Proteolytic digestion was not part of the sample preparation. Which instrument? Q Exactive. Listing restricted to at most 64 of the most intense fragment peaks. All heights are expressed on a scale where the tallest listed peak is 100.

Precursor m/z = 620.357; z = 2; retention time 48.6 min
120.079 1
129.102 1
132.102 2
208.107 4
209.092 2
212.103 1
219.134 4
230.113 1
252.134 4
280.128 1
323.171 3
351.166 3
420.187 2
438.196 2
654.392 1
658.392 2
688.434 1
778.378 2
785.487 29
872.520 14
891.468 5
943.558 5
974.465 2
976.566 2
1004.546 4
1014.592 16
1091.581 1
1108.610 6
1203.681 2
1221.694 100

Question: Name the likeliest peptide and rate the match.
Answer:
* QPAASPSRLLSL, near certain, 99%

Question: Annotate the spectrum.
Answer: y7 = 785.487, y10 = 1014.592, y8 = 872.520, b11 = 1108.610, b9-NH3 = 891.468, y9 = 943.558, b2-H2O = 208.107, b10-NH3 = 1004.546, y2 = 219.134, b4-NH3 = 351.166, b5-NH3 = 438.196, b8-NH3 = 778.378, y1 = 132.102, b2-NH3 = 209.092, PSRLLS internal = 654.392, b11-NH3 = 1091.581, AAS internal = 230.113, b3-NH3 = 280.128, AAS-H2O internal = 212.103, y6 = 688.434

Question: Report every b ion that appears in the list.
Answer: b11.

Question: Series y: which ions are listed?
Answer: y1, y2, y6, y7, y8, y9 and y10.

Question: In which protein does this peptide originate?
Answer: Hormone-sensitive lipase (LIPE, Q05469), residues 759 to 770.

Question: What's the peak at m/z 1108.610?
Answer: Peak m/z 1108.610 -> b11: the first 11 residues (QPAASPSRLLS), charge 1+.